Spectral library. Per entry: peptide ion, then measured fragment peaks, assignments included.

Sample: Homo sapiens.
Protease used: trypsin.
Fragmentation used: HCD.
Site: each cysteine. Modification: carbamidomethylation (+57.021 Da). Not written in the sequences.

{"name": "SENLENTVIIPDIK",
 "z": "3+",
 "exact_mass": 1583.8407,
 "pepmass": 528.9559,
 "mz": [120.081, 126.055, 129.103, 130.087, 147.113, 154.050, 171.077, 173.092, 173.129, 175.119, 185.093, 185.128, 185.165, 189.087, 198.088, 199.181, 200.140, 201.124, 213.087, 213.160, 216.098, 217.082, 226.082, 227.176, 228.135, 242.186, 243.135, 260.197, 284.010, 298.176, 299.110, 326.171, 327.133, 331.125, 344.180, 357.175, 359.176, 375.224, 416.215, 426.195, 439.257, 444.210, 454.268, 472.277, 479.968, 496.996, 545.260, 555.244, 556.229, 567.356, 572.266, 573.254, 585.360, 652.410, 687.296, 698.446, 752.319, 754.299, 770.334, 771.328, 788.344, 797.512, 869.407, 870.397],
 "intensity": [97, 31, 145, 25, 145, 67, 89, 17, 48, 26, 28, 18, 51, 239, 54, 116, 112, 46, 271, 24, 27, 197, 19, 83, 76, 51, 24, 479, 59, 25, 73, 232, 17, 130, 23, 69, 19, 27, 50, 18, 44, 87, 49, 999, 22, 48, 17, 25, 20, 23, 19, 74, 182, 20, 50, 416, 21, 30, 90, 115, 133, 24, 18, 23],
 "assignment": ["", "", "y1-H2O", "y1-NH3", "y1", "", "", "", "int(TV-CO)", "", "int(PD-CO)", "", "int(VI-CO)", "a2", "int(NT-H2O)", "int(II-CO)", "int(NL-CO)", "int(TV)", "int(PD)", "int(VI)", "int(NT)", "b2", "", "int(II)", "int(NL)", "y2-H2O", "int(LE)", "y2", "", "", "", "int(IPD)", "", "b3", "", "int(ENL)", "", "y3", "a4", "b4-H2O", "int(IIPD)", "b4", "y4-H2O", "y4", "", "", "a5", "b5-H2O", "b5-NH3", "y5-H2O", "", "b5", "y5", "", "b6", "y6", "", "", "b7-H2O", "", "b7", "y7", "b8-H2O", ""]}
Confidence: 99%

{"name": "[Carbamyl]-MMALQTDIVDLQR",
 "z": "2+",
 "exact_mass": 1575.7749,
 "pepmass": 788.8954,
 "mz": [101.677, 104.053, 104.521, 110.072, 120.081, 122.854, 124.280, 136.076, 141.235, 144.502, 144.749, 147.059, 149.467, 151.258, 155.374, 156.552, 166.819, 167.943, 170.112, 173.128, 175.054, 175.119, 183.391, 200.349, 202.377, 203.085, 208.454, 215.139, 242.150, 249.860, 292.143, 303.178, 306.094, 309.065, 325.731, 345.986, 377.132, 399.278, 406.104, 416.262, 421.051, 427.180, 429.088, 434.168, 450.276, 452.935, 531.287, 554.502, 613.585, 630.362, 743.351, 743.442, 785.316, 858.475, 941.505, 959.512, 1070.547, 1087.576, 1183.665, 1200.656, 1213.233, 1256.578, 1265.187, 1312.140],
 "intensity": [90, 334, 97, 116, 172, 86, 90, 170, 92, 90, 93, 240, 90, 84, 107, 96, 154, 97, 82, 189, 859, 209, 84, 94, 90, 152, 91, 375, 119, 80, 90, 155, 999, 98, 105, 103, 745, 115, 90, 738, 100, 83, 340, 89, 99, 89, 256, 92, 93, 214, 108, 407, 100, 159, 120, 406, 143, 326, 109, 156, 147, 91, 118, 100],
 "assignment": ["", "M immonium", "", "", "", "", "", "", "", "", "", "a1", "", "", "", "", "", "", "", "", "b1", "y1", "", "", "", "int(MA)", "", "", "int(LQ)", "", "", "y2", "b2", "", "", "", "b3", "", "", "y3", "", "", "", "", "", "", "y4", "", "", "y5", "", "y6", "", "y7", "y8-H2O", "y8", "y9-NH3", "y9", "", "y10", "", "", "", ""]}
Confidence: 99%